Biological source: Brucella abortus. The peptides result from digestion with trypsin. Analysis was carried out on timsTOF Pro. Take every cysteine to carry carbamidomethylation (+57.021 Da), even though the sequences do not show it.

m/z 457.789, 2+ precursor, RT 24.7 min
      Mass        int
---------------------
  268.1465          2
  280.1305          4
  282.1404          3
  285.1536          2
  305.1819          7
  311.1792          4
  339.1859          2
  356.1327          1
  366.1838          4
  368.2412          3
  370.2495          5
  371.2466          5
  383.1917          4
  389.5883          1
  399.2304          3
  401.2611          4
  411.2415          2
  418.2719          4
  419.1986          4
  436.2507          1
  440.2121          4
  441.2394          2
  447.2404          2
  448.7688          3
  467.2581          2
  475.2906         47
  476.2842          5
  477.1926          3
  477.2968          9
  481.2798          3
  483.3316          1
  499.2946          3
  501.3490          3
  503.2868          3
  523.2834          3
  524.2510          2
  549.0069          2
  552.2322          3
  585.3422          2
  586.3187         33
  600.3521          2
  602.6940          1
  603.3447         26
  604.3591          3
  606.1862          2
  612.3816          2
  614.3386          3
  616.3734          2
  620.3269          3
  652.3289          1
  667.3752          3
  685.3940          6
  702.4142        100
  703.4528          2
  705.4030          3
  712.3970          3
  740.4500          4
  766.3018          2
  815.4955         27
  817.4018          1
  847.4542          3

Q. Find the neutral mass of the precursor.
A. The neutral mass is 913.563 Da, from (m/z − 1.00728) × 2.

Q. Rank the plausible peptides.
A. VLVQGLTGK
Confidence: 0.99

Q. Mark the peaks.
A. 285.1536 -> int VQG | 305.1819 -> y3 | 418.2719 -> y4 | 475.2906 -> y5 | 585.3422 -> y6-H2O | 586.3187 -> y6-NH3 | 603.3447 -> y6 | 685.3940 -> y7-NH3 | 702.4142 -> y7 | 815.4955 -> y8

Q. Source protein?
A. Succinate--CoA ligase [ADP-forming] subunit alpha (sucD, Q57AX3), residues 11 to 19.